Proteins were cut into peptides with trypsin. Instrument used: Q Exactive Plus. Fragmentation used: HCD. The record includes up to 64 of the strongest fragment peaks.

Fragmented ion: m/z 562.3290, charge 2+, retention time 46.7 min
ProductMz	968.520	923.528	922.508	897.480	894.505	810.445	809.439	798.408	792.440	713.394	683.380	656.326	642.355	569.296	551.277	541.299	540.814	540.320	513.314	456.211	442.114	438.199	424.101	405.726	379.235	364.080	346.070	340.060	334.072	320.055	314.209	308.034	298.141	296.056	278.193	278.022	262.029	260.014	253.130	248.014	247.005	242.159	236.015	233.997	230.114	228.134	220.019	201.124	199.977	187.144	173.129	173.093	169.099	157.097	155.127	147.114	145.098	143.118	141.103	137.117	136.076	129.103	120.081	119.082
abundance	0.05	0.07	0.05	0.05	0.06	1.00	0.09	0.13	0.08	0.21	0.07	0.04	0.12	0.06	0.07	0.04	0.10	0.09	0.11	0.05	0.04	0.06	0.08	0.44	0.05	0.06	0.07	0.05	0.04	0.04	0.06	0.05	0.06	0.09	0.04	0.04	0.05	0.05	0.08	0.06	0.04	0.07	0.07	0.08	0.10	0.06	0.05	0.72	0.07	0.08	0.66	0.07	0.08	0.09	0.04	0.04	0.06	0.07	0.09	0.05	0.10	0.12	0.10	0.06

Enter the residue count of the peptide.
It contains 11 residues.

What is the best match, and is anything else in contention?
SLIPAEGTLSK[Label:13C(6)15N(2)] (confidence 99%)

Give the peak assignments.
155.13 [y1]; 242.16 [y2]; 513.31 [y5]; 642.36 [y6]; 713.39 [y7]; 810.45 [y8]; 405.73 [y8++]; 923.53 [y9]; 201.12 [b2]; 314.21 [b3]; 137.12 [y1-H2O]; 792.44 [y8-H2O]; 173.13 [a2]; 141.10 [int(PA-CO)]; 169.10 [int(PA)]; 298.14 [int(PAE)]; 456.21 [int(PAEGT)]; 569.30 [int(PAEGTL)]

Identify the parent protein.
RNA-binding protein 34 (RBM34, P42696), residues 218 to 228.

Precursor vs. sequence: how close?
Error in ppm: +5.2 (calculated m/z 562.3261).